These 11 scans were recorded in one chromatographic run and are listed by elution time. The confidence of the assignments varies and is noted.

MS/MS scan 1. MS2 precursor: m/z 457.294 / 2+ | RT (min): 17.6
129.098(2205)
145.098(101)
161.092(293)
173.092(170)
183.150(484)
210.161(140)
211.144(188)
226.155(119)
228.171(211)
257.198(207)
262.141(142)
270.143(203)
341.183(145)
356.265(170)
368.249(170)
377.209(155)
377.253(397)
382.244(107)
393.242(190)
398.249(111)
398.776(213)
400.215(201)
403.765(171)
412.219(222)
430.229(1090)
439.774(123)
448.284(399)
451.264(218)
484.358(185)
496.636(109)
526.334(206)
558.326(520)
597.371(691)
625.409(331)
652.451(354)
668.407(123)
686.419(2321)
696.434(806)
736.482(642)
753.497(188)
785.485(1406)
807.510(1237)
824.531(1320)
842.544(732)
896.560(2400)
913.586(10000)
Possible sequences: {"KVKKPATAA": 0.99}
Mods: none
Monoisotopic mass: 912.5757 Da
Bonds covered: 7 of 8
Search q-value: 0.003
Protein match: Histone H1.3 (H1-3, P16402)
Residues: 158-166
Species: Homo sapiens
Fragment annotation: 913.586 (precursor), 686.419 (y7), 785.485 (y8), 824.531 (b8), 807.510 (b8-NH3), 430.229 (y5), 558.326 (y6), 448.284 (precursor-H2O²⁺), 377.253 (b7²⁺), 652.451 (b6), 161.092 (y2), 412.219 (y5-H2O), 228.171 (b2), 270.143 (int PAT), 211.144 (b2-NH3), 753.497 (b7), 484.358 (b4), 403.765 (b8-H2O²⁺), 368.249 (b7-H2O²⁺), 356.265 (b3), 341.183 (int PATA), 262.141 (y3), 210.161 (b2-H2O), 668.407 (y7-H2O)

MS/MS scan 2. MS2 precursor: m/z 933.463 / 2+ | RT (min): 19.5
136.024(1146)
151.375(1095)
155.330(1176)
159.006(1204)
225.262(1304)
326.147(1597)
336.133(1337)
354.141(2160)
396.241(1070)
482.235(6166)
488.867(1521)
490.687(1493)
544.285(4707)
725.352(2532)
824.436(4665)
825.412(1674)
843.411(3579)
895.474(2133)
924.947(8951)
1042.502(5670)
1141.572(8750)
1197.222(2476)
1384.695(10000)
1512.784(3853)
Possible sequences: {"(ac)-SSHKGSVVAQGNGAPASNR": 0.90}
Mods: acetylation on the N-terminus
Monoisotopic mass: 1864.9140 Da
Bonds covered: 7 of 18
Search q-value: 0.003
Protein match: Adiponectin receptor protein 1 (ADIPOR1, Q96A54)
Residues: 2-20
Species: Homo sapiens
Fragment annotation: 1384.695 (y15), 924.947 (precursor-NH3²⁺), 1141.572 (y12), 482.235 (b4), 1042.502 (y11), 544.285 (y5), 824.436 (b8), 1512.784 (y16), 843.411 (y9), 725.352 (b7), 354.141 (b3), 895.474 (b9), 326.147 (a3), 336.133 (b3-H2O)

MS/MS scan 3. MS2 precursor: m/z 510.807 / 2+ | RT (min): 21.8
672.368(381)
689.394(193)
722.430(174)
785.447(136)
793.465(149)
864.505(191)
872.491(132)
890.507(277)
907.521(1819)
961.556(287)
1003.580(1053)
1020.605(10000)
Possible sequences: {"RAAPHRISL": 0.90}
Mods: none
Monoisotopic mass: 1019.5988 Da
Bonds covered: 4 of 8
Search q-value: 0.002
Protein match: Telomerase protein component 1 (TEP1, Q99973)
Residues: 928-936
Species: Homo sapiens
Fragment annotation: 1020.605 (precursor), 672.368 (b6-NH3), 689.394 (b6), 864.505 (y8), 722.430 (y6), 793.465 (y7), 785.447 (b7-NH3), 872.491 (b8-NH3)

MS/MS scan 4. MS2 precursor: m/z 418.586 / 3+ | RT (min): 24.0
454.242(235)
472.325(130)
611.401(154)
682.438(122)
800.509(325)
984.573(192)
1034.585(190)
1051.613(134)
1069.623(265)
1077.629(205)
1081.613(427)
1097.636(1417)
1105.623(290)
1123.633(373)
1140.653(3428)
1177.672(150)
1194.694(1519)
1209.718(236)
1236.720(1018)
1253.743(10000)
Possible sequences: {"RPAETARLRAL": 0.90}
Mods: none
Monoisotopic mass: 1252.7364 Da
Bonds covered: 4 of 10
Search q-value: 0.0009
Protein match: Mitochondrial dynamics protein MIEF1 (MIEF1, Q9NQG6)
Residues: 342-352
Species: Homo sapiens
Fragment annotation: 1253.743 (precursor), 1097.636 (y10), 800.509 (y7), 1105.623 (b10-NH3), 454.242 (b4), 1034.585 (b9-NH3), 611.401 (y5-NH3), 1051.613 (b9), 472.325 (y4), 682.438 (y6-NH3)

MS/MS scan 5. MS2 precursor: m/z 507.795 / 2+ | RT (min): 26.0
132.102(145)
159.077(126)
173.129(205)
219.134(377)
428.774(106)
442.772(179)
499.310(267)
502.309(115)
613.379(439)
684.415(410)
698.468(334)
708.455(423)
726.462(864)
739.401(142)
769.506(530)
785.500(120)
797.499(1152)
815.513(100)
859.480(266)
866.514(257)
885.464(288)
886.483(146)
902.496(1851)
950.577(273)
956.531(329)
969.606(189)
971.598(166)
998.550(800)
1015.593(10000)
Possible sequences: {"KPSKELAEL": 0.55}
Fragment annotation: 886.483 (y8), 132.102 (y1)

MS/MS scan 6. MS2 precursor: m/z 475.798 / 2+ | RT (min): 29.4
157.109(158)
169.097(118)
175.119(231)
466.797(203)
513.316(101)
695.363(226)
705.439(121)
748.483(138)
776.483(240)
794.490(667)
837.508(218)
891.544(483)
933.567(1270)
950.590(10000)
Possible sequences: {"RPALPGLAR": 0.85}
Mods: none
Monoisotopic mass: 949.5821 Da
Bonds covered: 4 of 8
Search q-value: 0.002
Protein match: HEAT repeat-containing protein 3 (HEATR3, Q7Z4Q2)
Residues: 69-77
Species: Homo sapiens
Fragment annotation: 950.590 (precursor), 794.490 (y8), 776.483 (b8), 175.119 (y1), 466.797 (precursor-H2O²⁺), 157.109 (y1-H2O), 748.483 (a8), 705.439 (b7), 513.316 (y5)

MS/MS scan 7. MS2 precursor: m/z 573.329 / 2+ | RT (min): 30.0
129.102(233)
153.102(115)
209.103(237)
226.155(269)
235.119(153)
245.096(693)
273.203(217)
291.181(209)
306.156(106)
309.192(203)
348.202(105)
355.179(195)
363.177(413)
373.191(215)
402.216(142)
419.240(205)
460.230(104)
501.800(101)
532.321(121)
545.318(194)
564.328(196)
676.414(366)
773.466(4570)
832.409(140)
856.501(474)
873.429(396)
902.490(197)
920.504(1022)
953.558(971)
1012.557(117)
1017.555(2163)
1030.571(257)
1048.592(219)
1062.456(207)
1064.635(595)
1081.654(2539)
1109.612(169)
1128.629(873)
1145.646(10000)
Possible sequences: {"KPM(ox)PPRPPLP": 0.99}
Mods: oxidation on M3
Monoisotopic mass: 1144.6427 Da
Bonds covered: 4 of 9
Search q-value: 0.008
Protein match: Rho GTPase-activating protein 1 (ARHGAP1, Q07960)
Residues: 229-238
Species: Homo sapiens
Fragment annotation: 1145.646 (precursor), 773.466 (y7), 1017.555 (y9), 920.504 (y8), 953.558 (y9-CH4SO), 856.501 (y8-CH4SO), 676.414 (y6), 226.155 (b2), 373.191 (b3), 309.192 (b3-CH4SO), 564.328 (precursor-H2O²⁺), 355.179 (b3-H2O), 545.318 (int PPRPP), 402.216 (b7-NH3²⁺)

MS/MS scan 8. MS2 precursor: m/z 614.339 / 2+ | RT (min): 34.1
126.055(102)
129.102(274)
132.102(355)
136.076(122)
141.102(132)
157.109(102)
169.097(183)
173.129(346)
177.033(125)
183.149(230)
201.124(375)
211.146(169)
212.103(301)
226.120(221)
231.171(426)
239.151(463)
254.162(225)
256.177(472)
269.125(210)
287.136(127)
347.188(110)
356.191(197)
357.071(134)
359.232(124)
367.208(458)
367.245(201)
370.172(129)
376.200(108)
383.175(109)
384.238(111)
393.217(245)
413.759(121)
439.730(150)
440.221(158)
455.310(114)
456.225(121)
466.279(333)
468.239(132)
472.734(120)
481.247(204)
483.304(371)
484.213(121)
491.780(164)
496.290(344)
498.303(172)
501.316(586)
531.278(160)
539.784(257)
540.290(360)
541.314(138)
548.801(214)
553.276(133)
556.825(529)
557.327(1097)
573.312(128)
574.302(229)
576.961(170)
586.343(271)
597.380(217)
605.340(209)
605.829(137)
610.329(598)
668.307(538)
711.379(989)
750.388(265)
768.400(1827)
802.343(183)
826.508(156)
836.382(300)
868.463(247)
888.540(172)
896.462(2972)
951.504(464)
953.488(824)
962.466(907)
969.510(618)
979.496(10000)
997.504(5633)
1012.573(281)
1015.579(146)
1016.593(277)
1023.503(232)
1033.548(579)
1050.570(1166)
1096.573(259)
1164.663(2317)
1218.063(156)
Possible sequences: {"RPLENTGQTVL": 0.99}
Mods: none
Monoisotopic mass: 1226.6619 Da
Bonds covered: 9 of 10
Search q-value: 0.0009
Protein match: Cadherin-like and PC-esterase domain-containing protein 1 (CPED1, A4D0V7)
Residues: 846-856
Species: Homo sapiens
Fragment annotation: 979.496 (b9-H2O), 997.504 (b9), 896.462 (b8), 768.400 (b7), 711.379 (b6), 969.510 (a9), 610.329 (b5), 231.171 (y2), 201.124 (int TV), 132.102 (y1), 173.129 (int TV-CO), 496.290 (b4), 750.388 (b7-H2O), 1096.573 (b10), 539.784 (b10-H2O²⁺), 868.463 (a8), 183.149 (int PL-CO), 254.162 (b2), 269.125 (int TGQ-H2O), 605.340 (precursor-H2O²⁺), 367.245 (b3), 356.191 (b6²⁺), 211.146 (int PL), 440.221 (b8-NH3²⁺), 439.730 (b8-H2O²⁺), 605.829 (precursor-NH3²⁺), 287.136 (int TGQ), 347.188 (b6-H2O²⁺)

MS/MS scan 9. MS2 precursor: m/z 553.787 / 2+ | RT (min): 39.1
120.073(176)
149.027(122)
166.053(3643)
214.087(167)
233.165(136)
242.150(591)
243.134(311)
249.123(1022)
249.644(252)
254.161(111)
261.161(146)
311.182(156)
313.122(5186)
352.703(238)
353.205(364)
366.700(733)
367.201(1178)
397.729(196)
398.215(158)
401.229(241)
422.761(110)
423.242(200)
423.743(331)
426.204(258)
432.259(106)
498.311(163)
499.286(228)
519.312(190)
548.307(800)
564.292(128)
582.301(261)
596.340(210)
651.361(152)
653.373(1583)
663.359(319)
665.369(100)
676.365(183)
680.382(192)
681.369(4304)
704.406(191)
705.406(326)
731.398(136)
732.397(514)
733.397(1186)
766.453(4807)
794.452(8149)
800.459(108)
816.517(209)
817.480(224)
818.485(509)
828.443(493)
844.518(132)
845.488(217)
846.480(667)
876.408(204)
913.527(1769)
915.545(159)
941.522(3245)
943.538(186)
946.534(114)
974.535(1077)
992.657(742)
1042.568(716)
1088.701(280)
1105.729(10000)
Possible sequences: {"GPRSPSVIFM(ox)": 0.99}
Mods: oxidation on M10
Monoisotopic mass: 1105.5590 Da
Bonds covered: 6 of 9
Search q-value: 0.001
Protein match: S-geranylgeranyl-glutathione receptor P2RY8 (P2RY8, Q86VZ1)
Residues: 53-62
Species: Homo sapiens
Fragment annotation: 794.452 (b8), 313.122 (y2), 766.453 (a8), 681.369 (b7), 166.053 (y1), 941.522 (b9), 913.527 (a9), 653.373 (a7), 249.123 (y2-CH4SO), 548.307 (y5-CH4SO), 732.397 (y7-CH4SO), 663.359 (b7-H2O), 582.301 (b6), 426.204 (y3), 397.729 (b8²⁺), 398.215 (b4), 311.182 (b3), 261.161 (int IF), 233.165 (int IF-CO), 564.292 (b6-H2O), 254.161 (int PR)

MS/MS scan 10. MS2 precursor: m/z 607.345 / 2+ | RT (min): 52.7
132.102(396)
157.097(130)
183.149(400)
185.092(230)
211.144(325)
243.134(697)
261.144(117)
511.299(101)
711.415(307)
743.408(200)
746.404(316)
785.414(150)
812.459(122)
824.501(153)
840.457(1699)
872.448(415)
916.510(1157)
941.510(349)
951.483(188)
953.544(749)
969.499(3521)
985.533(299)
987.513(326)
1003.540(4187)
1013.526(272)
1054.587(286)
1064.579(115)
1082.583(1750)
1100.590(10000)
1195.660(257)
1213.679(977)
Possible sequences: {"IPSGIRSLEEL": 0.99}
Mods: none
Monoisotopic mass: 1212.6714 Da
Bonds covered: 8 of 10
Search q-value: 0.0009
Protein match: Echinoderm microtubule-associated protein-like 3 (EML3, Q32P44)
Residues: 229-239
Species: Homo sapiens
Fragment annotation: 1100.590 (y10), 1003.540 (y9), 1082.583 (b10), 916.510 (y8), 1213.679 (precursor), 953.544 (b9), 243.134 (y2-H2O), 183.149 (a2), 132.102 (y1), 211.144 (b2), 746.404 (y6), 711.415 (b7), 985.533 (y9-H2O), 1054.587 (a10), 185.092 (int PS), 824.501 (b8), 157.097 (int PS-CO), 261.144 (y2), 1064.579 (b10-H2O), 511.299 (int PSGIR)

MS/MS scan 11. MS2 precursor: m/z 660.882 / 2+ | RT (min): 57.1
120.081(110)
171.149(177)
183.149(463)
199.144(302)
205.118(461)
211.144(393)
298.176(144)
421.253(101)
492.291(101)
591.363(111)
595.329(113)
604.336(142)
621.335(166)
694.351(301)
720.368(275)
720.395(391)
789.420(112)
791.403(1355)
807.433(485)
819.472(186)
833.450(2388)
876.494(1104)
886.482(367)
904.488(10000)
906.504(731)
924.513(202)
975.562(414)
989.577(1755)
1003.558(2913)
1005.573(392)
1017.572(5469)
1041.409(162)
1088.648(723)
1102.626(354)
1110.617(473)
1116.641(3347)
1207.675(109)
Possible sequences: {"LPSVEGLHAIVVS": 0.95, "LPSVEGHLAIVVS": 0.05}
Mods: none
Monoisotopic mass: 1319.7449 Da
Bonds covered: 8 of 12
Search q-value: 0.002
Protein match: Ragulator complex protein LAMTOR3 (LAMTOR3, Q9UHA4)
Residues: 13-25
Species: Homo sapiens
Fragment annotation for the first candidate: 904.488 (b9), 1017.572 (b10), 1116.641 (b11), 833.450 (b8), 989.577 (a10), 876.494 (a9), 906.504 (y9-H2O), 1088.648 (a11), 1110.617 (y11), 183.149 (a2), 205.118 (y2), 211.144 (b2), 1005.573 (y10-H2O), 886.482 (b9-H2O), 199.144 (int VV), 924.513 (y9), 171.149 (int VV-CO), 298.176 (b3), 604.336 (y12²⁺), 595.329 (y12-H2O²⁺), 1207.675 (y12), 421.253 (int HAIV)

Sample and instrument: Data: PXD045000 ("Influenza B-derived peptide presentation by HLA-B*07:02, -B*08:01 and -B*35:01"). The sample originates from Homo sapiens. Sample conditions: strain: C1R.B*07:02; material: B-lymphoblastoid cells; genotype: transfected with HLA-B*07:02; treatment: uninfected; extract: HLA class I peptides immunopurified with W6/32 antibody; fraction: pool 4. Sample preparation did not include digestion with a protease. MS used: Q Exactive.